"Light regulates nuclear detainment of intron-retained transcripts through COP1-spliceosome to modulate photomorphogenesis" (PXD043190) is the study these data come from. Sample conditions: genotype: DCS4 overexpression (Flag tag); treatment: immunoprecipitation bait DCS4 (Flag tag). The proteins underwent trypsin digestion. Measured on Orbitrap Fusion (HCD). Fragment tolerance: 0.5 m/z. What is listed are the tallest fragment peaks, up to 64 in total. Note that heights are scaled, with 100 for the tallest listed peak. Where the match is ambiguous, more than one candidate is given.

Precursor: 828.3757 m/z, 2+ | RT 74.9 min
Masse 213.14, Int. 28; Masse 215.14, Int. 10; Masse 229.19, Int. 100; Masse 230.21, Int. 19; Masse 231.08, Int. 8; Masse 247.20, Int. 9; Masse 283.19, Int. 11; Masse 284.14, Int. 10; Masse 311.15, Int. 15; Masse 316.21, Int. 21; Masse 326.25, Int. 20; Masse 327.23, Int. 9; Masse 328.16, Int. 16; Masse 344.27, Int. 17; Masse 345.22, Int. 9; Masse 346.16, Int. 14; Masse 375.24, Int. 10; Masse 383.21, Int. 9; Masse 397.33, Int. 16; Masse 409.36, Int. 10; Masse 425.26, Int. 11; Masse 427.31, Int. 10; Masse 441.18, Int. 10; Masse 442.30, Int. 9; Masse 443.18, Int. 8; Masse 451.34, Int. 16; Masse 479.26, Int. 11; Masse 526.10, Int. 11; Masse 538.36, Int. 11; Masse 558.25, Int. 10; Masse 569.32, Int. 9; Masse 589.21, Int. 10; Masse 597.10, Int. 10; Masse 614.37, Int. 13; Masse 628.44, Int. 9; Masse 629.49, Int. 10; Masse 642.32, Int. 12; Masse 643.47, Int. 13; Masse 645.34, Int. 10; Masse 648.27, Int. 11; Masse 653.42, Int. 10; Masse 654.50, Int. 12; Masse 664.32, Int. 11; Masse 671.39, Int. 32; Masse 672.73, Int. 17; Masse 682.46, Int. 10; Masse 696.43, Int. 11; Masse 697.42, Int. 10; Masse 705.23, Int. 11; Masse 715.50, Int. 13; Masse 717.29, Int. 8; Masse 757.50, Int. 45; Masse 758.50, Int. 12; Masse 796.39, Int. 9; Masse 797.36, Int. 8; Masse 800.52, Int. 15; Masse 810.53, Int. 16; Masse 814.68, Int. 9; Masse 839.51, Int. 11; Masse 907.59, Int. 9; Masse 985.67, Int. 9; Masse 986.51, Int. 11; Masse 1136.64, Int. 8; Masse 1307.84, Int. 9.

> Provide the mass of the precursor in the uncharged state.
The m/z less the proton mass (1.00728), all multiplied by 2, is 1654.737 Da.

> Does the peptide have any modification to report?
None.

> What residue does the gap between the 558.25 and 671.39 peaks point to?
Between the peaks lies a gap of 113.14, matching leucine or isoleucine (L/I), for which the residue mass is 113.08.

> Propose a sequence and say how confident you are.
  TEDPDLPAFYYDPL [very high, 99%]

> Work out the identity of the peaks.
{"213.14": "b2-H2O", "229.19": "y2", "326.25": "y3-H2O", "328.16": "b3-H2O", "344.27": "y3", "346.16": "b3", "425.26": "b4-H2O", "558.25": "b5", "643.47": "a6", "653.42": "b6-H2O", "671.39": "b6", "839.51": "b8", "985.67": "y8", "986.51": "b9"}

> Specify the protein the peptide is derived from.
Pre-mRNA-processing-splicing factor 8A (PRP8A, Q9SSD2), residues 365 to 378 (shared; other genes: 7).

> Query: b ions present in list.
b3, b5, b6, b8 and b9.

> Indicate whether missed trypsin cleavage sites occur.
No missed cleavages.

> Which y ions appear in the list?
y2, y3 and y8.